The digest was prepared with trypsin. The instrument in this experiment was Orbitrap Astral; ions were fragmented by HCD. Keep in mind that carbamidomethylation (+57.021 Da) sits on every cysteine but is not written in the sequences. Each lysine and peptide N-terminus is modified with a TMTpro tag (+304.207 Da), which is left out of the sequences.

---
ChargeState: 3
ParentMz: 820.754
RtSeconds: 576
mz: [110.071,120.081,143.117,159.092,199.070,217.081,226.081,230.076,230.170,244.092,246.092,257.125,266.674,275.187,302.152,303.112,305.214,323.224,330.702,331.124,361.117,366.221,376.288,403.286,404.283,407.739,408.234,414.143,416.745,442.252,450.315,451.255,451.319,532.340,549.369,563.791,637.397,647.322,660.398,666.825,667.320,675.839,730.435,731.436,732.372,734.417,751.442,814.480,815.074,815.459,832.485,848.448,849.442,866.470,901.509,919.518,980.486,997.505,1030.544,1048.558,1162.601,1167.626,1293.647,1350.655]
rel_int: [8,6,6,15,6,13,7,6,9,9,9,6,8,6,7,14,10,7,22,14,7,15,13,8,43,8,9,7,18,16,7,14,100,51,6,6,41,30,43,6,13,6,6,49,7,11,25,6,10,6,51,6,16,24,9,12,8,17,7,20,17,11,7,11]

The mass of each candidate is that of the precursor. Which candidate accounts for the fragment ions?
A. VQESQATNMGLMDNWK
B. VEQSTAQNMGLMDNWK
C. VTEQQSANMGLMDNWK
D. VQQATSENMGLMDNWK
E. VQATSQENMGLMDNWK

D: VQQATSENMGLMDNWK. b and y ions matched: 12 for A, 11 for B, 11 for C, 16 for D and 13 for E.

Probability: 0.99
Annotation:
451.32  y1 +K
637.40  y2 +W
751.44  y3 +N
866.47  y4 +D
997.51  y5 +M
1167.63  y7 +GL
404.28  b1 +V
532.34  b2 +Q
660.40  b3 +Q
731.44  b4 +A
832.49  b5 +T
919.52  b6 +S
1048.56  b7 +E
1162.60  b8 +N
1293.65  b9 +M
1350.66  b10 +G
734.42  y3-NH3
848.45  y4-H2O
849.44  y4-NH3
980.49  y5-NH3
814.48  b5-H2O
815.46  b5-NH3
901.51  b6-H2O
1030.54  b7-H2O
376.29  a1
815.07  prec-NH3^3+
199.07  internal SE-H2O
217.08  internal SE
226.08  internal EN-H2O
230.08  internal DN
244.09  internal EN
246.09  internal NM
257.13  internal QQ
302.15  internal MGL
303.11  internal NMG
331.12  internal SEN
361.12  internal MDN
159.09  immonium W
305.21  whole tag